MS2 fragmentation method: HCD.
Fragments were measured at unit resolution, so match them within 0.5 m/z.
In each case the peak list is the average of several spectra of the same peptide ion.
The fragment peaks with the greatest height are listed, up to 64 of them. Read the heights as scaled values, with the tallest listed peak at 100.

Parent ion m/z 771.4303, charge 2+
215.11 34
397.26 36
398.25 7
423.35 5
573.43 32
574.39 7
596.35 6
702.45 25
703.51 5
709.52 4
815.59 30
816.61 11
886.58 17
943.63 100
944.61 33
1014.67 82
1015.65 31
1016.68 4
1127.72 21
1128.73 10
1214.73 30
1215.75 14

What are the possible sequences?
{"DVLSLAGALEGVELR": "99%"}

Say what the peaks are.
215.11 [b2], 397.26 [b4-H2O], 573.43 [y5], 574.39 [y5 isotope], 702.45 [y6], 703.51 [y6 isotope], 709.52 [b8-H2O], 815.59 [y7], 816.61 [y7 isotope], 886.58 [y8], 943.63 [y9], 944.61 [y9 isotope], 1014.67 [y10], 1015.65 [y10 isotope], 1127.72 [y11], 1128.73 [y11 isotope], 1214.73 [y12], 1215.75 [y12 isotope]

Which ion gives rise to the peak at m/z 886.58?
That peak, m/z 886.58, is y8: the last 8 residues (ALEGVELR), charge 1+.